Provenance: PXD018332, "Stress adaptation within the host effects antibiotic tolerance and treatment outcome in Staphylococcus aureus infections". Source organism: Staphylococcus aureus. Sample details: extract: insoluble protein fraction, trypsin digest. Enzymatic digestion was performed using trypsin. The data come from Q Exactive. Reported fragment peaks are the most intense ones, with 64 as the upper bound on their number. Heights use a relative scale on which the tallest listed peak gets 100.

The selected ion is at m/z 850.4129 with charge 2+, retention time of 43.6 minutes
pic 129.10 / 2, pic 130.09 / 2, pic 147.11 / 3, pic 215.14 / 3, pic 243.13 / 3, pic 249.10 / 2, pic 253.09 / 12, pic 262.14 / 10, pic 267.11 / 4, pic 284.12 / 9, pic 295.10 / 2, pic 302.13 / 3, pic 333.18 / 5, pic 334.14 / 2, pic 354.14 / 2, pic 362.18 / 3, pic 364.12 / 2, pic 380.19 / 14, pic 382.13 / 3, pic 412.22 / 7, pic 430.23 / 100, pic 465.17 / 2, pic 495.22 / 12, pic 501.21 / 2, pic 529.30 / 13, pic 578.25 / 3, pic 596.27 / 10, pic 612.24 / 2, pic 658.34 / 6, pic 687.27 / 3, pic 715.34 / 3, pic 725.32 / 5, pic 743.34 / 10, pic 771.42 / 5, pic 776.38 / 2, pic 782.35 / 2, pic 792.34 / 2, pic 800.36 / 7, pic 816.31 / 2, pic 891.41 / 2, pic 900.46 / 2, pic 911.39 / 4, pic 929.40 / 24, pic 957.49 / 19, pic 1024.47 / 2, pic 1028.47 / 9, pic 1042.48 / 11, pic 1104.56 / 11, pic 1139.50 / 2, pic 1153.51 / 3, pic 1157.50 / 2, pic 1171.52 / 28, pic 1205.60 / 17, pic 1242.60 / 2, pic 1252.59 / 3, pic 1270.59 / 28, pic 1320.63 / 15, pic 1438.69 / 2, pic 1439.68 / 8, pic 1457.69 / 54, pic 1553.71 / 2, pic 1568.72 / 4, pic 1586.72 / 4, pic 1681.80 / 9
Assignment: IEHDTFGEIEVPADK - 0.99
PTMs: none
Share of listed intensity explained: 93%
Cleavages seen: 14 of 14
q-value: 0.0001
Source protein: Fumarate hydratase class II (fumC, P64172)
Residues: 5-19
Fragment matches: 129.10 (y1-H2O), 130.09 (y1-NH3), 147.11 (y1), 215.14 (a2), 243.13 (b2), 249.10 (internal EH-H2O), 253.09 (internal HD), 262.14 (y2), 267.11 (internal EH), 284.12 (internal PAD), 333.18 (y3), 334.14 (internal FGE), 354.14 (internal HDT), 362.18 (b3-H2O), 364.12 (internal EHD-H2O), 380.19 (b3), 382.13 (internal EHD), 412.22 (y4-H2O), 430.23 (y4), 495.22 (b4), 501.21 (internal HDTF), 529.30 (y5), 578.25 (b5-H2O), 596.27 (b5), 658.34 (y6), 715.34 (a6), 725.32 (b6-H2O), 743.34 (b6), 771.42 (y7), 782.35 (b7-H2O), 800.36 (b7), 900.46 (y8), 911.39 (b8-H2O), 929.40 (b8), 957.49 (y9), 1024.47 (b9-H2O), 1042.48 (b9), 1104.56 (y10), 1153.51 (b10-H2O), 1171.52 (b10), 1205.60 (y11), 1242.60 (a11), 1252.59 (b11-H2O), 1270.59 (b11), 1320.63 (y12), 1438.69 (b13), 1439.68 (y13-H2O), 1457.69 (y13), 1553.71 (b14), 1568.72 (y14-H2O), 1586.72 (y14)